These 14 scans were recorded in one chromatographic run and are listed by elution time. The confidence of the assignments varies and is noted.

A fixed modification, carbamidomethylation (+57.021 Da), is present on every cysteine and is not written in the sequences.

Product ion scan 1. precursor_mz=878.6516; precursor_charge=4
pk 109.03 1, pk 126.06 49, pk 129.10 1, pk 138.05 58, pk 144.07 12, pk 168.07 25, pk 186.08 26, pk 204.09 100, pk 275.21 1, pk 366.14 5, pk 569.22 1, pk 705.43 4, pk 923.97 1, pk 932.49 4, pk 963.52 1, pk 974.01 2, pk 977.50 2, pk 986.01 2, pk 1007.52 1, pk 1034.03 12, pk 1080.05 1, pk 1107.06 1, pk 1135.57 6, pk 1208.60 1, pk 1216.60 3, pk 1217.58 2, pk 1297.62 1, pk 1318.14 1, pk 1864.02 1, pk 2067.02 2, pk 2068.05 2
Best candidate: IISEN[Glycan:HexNAc5Hex3Fuc1]KTDEEPGYIKK
Probability: 90%
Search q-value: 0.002; Organism: Mus musculus
Explained peaks: y2 at 275.21 | y6 at 705.43 | y8 at 963.52 | y1-H2O at 129.10 | ox HexNAc fragment at 138.05 | ox HexNAc fragment at 144.07 | ox HexNAc-2H2O at 168.07 | ox HexNAc-H2O at 186.08 | ox HexNAc at 204.09 | ox HexHexNAc at 366.14 | Y0 2+ at 932.49 | Y1 2+ at 1034.03 | Y1+Fuc 2+ at 1107.06 | Y2 2+ at 1135.57 | Y2+Fuc 2+ at 1208.60 | Y3 2+ at 1216.60 | Y4 2+ at 1297.62 | Y1 at 2067.02

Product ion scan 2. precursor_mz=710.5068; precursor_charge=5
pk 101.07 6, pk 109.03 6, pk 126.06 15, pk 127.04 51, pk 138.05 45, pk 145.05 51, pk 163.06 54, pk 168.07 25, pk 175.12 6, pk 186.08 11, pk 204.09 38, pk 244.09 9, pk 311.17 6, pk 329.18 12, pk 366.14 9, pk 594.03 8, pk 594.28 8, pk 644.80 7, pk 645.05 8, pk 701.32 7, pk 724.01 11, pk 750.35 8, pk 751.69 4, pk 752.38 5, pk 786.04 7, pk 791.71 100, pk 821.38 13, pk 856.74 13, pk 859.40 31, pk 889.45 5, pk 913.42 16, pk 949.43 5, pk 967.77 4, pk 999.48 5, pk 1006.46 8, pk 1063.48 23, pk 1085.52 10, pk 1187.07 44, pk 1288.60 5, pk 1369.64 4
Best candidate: none found

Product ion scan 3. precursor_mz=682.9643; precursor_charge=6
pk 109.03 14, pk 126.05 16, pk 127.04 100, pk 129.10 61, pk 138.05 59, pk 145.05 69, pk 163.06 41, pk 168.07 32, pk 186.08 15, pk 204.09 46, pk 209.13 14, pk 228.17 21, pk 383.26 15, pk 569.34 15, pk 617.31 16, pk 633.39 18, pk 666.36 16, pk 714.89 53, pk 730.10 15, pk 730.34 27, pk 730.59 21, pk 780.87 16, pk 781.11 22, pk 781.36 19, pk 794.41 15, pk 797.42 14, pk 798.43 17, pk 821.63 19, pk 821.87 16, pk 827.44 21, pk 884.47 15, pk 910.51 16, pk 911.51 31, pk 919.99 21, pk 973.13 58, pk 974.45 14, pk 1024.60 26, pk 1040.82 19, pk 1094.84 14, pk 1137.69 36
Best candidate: no confident match

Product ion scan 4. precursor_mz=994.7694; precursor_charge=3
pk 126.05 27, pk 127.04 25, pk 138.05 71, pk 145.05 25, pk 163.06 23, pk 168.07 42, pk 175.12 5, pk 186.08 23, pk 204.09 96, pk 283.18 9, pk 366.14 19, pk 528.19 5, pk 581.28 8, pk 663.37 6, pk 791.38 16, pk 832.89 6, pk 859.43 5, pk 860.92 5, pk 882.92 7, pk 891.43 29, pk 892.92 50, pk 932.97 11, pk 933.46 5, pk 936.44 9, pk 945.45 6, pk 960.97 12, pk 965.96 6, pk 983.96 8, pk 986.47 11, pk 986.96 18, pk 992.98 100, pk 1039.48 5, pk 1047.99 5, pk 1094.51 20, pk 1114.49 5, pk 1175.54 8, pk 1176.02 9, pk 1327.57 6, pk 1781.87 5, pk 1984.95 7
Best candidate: ISPGKNATGM[Oxidation]EVGWYR with an N-glycan of about 1200 Da, composition not settled
Probability: 90%
Explained peaks: y1 at 175.12 | y4 at 581.28 | y9 at 1114.49 | y14 2+ at 791.38 | ox HexNAc fragment at 138.05 | ox HexNAc-2H2O at 168.07 | ox HexNAc-H2O at 186.08 | ox HexNAc at 204.09 | ox HexHexNAc at 366.14 | ox Hex2HexNAc at 528.19 | Y0 2+ at 891.43 | Y1 2+ at 992.98 | Y2 2+ at 1094.51 | Y3 2+ at 1175.54 | Y0 at 1781.87 | Y1 at 1984.95 | internal PGK at 283.18

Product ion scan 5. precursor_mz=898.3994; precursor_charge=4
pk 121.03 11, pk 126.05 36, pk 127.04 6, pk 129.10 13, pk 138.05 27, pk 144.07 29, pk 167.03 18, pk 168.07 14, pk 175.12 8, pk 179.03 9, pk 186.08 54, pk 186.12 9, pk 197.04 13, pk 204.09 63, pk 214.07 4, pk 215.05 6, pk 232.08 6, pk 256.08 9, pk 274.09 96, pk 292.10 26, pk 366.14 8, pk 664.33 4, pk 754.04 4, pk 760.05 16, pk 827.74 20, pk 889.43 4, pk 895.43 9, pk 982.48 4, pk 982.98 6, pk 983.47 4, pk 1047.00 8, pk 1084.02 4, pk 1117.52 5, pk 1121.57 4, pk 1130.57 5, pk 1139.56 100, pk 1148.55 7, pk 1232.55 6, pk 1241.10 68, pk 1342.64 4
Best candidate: no peptide assigned

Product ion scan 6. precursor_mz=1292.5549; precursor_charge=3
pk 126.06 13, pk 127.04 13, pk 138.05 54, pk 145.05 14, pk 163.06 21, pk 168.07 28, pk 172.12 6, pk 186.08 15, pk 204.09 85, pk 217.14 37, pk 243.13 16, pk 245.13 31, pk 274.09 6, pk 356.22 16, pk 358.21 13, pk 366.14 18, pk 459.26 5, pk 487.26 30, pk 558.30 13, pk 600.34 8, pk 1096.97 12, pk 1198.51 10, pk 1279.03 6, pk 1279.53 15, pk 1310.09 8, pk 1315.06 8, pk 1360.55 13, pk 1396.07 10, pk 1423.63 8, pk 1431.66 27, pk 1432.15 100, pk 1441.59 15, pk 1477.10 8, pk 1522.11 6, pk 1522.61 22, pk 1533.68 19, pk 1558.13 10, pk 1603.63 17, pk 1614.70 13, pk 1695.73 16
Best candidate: not identified

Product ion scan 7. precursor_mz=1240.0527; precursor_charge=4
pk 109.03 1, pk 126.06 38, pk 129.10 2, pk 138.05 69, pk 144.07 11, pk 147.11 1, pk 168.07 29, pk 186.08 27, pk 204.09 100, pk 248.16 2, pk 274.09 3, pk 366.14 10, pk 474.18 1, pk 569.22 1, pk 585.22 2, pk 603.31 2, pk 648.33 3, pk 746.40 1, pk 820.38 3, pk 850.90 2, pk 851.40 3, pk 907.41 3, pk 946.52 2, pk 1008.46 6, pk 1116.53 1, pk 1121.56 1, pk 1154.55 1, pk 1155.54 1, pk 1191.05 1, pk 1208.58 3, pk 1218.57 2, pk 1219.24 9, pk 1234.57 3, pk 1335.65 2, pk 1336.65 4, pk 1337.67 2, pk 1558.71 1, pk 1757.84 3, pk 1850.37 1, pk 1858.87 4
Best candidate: unidentified

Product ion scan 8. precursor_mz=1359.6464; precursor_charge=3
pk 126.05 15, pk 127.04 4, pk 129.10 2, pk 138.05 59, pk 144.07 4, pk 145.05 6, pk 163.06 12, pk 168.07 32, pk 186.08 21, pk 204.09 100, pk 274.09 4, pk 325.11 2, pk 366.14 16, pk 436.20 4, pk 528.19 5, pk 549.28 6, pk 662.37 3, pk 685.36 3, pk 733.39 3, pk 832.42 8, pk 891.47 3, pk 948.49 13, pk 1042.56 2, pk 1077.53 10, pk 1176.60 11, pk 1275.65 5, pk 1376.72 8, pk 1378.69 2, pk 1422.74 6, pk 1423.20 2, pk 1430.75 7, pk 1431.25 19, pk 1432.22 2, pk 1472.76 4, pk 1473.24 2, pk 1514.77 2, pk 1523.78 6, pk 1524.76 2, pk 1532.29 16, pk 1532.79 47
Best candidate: VKGSQGQFPLTQNVTVVEGGTAILTCR, glycosylated (about 1216 Da of glycan, composition uncertain)
Probability: 90%
Explained peaks: y3 at 436.20 | y4 at 549.28 | y5 at 662.37 | y6 at 733.39 | y8 at 891.47 | y9 at 948.49 | y10 at 1077.53 | y11 at 1176.60 | y12 at 1275.65 | y13 at 1376.72 | b7 at 685.36 | b8 at 832.42 | b10 at 1042.56 | ox HexNAc fragment at 138.05 | ox HexNAc fragment at 144.07 | ox HexNAc-2H2O at 168.07 | ox HexNAc-H2O at 186.08 | ox HexNAc at 204.09 | ox HexHexNAc at 366.14 | ox Hex2HexNAc at 528.19 | Y0 2+ at 1430.75 | Y1 2+ at 1532.29 | Y0 2+ iso1 at 1431.25 | Y1 2+ iso1 at 1532.79

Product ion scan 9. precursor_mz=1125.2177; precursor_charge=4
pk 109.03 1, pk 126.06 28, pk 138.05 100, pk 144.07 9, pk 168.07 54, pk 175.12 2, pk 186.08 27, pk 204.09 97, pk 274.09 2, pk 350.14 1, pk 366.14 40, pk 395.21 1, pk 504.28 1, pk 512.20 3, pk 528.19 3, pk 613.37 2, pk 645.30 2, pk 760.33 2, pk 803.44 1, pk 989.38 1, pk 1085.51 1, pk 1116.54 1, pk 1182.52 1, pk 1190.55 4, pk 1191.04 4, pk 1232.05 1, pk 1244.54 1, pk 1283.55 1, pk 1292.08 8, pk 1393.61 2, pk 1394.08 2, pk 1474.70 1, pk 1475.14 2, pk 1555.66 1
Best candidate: FKLDWLGNCSGLNDDSYGYR, glycosylated (about 2118 Da of glycan, composition uncertain)
Probability: 90%
Explained peaks: y1 at 175.12 | y3 at 395.21 | y5 at 645.30 | y6 at 760.33 | y8 at 989.38 | b4 at 504.28 | b6 at 803.44 | b9-H2O at 1116.54 | ox HexNAc fragment at 138.05 | ox HexNAc fragment at 144.07 | ox HexNAc-2H2O at 168.07 | ox HexNAc-H2O at 186.08 | ox HexNAc at 204.09 | ox HexHexNAc at 366.14 | ox HexHexNAcFuc at 512.20 | ox Hex2HexNAc at 528.19 | Y0 2+ at 1190.55 | Y1 2+ at 1292.08 | Y2 2+ at 1393.61 | Y4 2+ at 1555.66

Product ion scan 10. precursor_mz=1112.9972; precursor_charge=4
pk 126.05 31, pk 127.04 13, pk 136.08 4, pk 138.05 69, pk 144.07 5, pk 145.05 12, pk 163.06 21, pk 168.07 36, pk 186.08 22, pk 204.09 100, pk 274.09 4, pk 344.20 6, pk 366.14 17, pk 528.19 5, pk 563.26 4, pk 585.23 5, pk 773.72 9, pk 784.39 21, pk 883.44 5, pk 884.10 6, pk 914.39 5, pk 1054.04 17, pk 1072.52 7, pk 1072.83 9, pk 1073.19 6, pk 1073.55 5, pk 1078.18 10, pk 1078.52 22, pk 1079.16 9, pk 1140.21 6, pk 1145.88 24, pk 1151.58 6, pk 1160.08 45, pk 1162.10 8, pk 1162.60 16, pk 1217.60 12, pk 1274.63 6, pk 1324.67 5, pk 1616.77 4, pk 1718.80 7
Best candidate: YSGNYTIDPDGSGPLKPFVVYCDIRENR plus an N-glycan near 1216 Da; its composition is open
Probability: 90%
Explained peaks: y5 2+ at 344.20 | y8 2+ at 563.26 | y12 2+ at 784.39 | y18 2+ at 1054.04 | y20 2+ at 1160.08 | y20 3+ at 773.72 | y21 2+ at 1217.60 | y23 2+ at 1324.67 | y23 3+ at 883.44 | b5 at 585.23 | b8 at 914.39 | y20-NH3 2+ at 1151.58 | ox HexNAc fragment at 138.05 | ox HexNAc fragment at 144.07 | ox HexNAc-2H2O at 168.07 | ox HexNAc-H2O at 186.08 | ox HexNAc at 204.09 | ox HexHexNAc at 366.14 | ox Hex2HexNAc at 528.19 | Y0 3+ at 1078.18 | Y1 3+ at 1145.88 | Y0 2+ at 1616.77 | imm. Y at 136.08 | Y0 3+ iso1 at 1078.52

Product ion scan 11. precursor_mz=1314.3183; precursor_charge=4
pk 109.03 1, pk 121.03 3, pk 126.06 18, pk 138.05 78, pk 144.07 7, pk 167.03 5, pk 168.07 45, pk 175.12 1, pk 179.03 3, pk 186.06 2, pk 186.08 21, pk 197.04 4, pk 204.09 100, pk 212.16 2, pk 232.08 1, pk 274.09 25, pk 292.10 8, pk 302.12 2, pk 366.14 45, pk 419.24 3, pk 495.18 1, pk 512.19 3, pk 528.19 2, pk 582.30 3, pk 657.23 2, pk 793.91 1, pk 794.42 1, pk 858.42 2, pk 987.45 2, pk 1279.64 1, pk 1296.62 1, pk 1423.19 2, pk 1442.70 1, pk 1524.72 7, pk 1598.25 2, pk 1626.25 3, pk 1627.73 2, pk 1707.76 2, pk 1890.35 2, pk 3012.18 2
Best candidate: LSVECANKTESALNIEVEFEYPFR with an N-glycan of about 2409 Da, composition not settled
Probability: 90%
Explained peaks: y1 at 175.12 | y3 at 419.24 | y4 at 582.30 | y6 at 858.42 | y7 at 987.45 | y11 at 1442.70 | ox HexNAc fragment at 138.05 | ox HexNAc fragment at 144.07 | ox HexNAc-2H2O at 168.07 | ox HexNAc-H2O at 186.08 | ox HexNAc at 204.09 | ox NeuAc-H2O at 274.09 | ox NeuAc at 292.10 | ox HexHexNAc at 366.14 | ox HexHexNAcFuc at 512.19 | ox Hex2HexNAc at 528.19 | ox HexHexNAcNeuAc at 657.23 | Y0 2+ at 1423.19 | Y1 2+ at 1524.72 | Y2 2+ at 1626.25

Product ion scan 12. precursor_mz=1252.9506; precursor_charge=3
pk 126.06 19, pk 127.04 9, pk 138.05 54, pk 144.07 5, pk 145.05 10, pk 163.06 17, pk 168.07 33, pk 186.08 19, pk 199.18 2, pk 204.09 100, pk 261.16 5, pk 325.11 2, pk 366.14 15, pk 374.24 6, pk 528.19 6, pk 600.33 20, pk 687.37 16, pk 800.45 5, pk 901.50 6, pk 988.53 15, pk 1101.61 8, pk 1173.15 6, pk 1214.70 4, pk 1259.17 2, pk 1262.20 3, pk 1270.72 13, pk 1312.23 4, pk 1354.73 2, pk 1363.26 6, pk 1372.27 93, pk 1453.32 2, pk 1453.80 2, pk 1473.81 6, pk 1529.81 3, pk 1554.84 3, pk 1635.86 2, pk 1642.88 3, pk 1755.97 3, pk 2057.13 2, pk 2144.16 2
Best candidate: no confident match

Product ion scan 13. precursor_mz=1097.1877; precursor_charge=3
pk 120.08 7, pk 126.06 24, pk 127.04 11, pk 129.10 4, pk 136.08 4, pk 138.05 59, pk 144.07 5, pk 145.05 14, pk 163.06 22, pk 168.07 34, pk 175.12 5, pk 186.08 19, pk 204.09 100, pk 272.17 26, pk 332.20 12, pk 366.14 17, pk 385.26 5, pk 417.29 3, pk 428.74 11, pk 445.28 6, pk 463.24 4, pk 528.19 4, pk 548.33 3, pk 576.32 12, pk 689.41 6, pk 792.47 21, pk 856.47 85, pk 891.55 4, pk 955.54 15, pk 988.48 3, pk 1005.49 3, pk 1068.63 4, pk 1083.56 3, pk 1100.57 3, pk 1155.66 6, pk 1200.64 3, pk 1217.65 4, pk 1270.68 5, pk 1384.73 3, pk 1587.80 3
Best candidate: unknown

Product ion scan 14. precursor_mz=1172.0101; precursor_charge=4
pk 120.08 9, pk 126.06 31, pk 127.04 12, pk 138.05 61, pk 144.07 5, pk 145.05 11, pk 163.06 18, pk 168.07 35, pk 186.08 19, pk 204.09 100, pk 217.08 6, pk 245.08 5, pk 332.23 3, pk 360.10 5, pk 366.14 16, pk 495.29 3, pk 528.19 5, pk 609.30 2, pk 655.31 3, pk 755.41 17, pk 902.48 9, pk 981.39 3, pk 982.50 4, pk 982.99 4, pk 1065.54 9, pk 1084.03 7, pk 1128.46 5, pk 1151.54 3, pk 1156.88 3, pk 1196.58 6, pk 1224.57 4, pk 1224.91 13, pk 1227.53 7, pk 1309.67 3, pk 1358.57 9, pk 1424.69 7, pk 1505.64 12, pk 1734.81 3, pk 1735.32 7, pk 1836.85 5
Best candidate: DEDAENLGHFVMFPAN[Glycan:HexNAc2Hex5]GSIDLMYFPYYGKK
Probability: 90%
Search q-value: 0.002; Organism: Mus musculus
Explained peaks: y3 at 332.23 | y4 at 495.29 | y6 at 755.41 | y7 at 902.48 | y8 at 1065.54 | y9 at 1196.58 | y10 at 1309.67 | y11 at 1424.69 | b2 at 245.08 | b3 at 360.10 | b9 at 981.39 | b10 at 1128.46 | b11 at 1227.53 | b12 at 1358.57 | b13 at 1505.64 | a2 at 217.08 | ox HexNAc fragment at 138.05 | ox HexNAc fragment at 144.07 | ox HexNAc-2H2O at 168.07 | ox HexNAc-H2O at 186.08 | ox HexNAc at 204.09 | ox HexHexNAc at 366.14 | ox Hex2HexNAc at 528.19 | Y0 3+ at 1156.88 | Y1 3+ at 1224.57 | Y0 2+ at 1734.81 | internal PYYGK at 609.30 | imm. F at 120.08 | Y1 3+ iso1 at 1224.91 | Y0 2+ iso1 at 1735.32

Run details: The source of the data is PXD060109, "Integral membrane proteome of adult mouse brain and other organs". The sample was obtained from Mus musculus. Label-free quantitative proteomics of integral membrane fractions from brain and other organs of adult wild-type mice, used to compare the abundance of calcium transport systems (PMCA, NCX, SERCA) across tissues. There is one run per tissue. Recorded for this sample: genotype: wild type; material: forebrain; extract: integral membrane fraction (carbonate-extracted); time: adult. Peptides were produced with trypsin as the protease.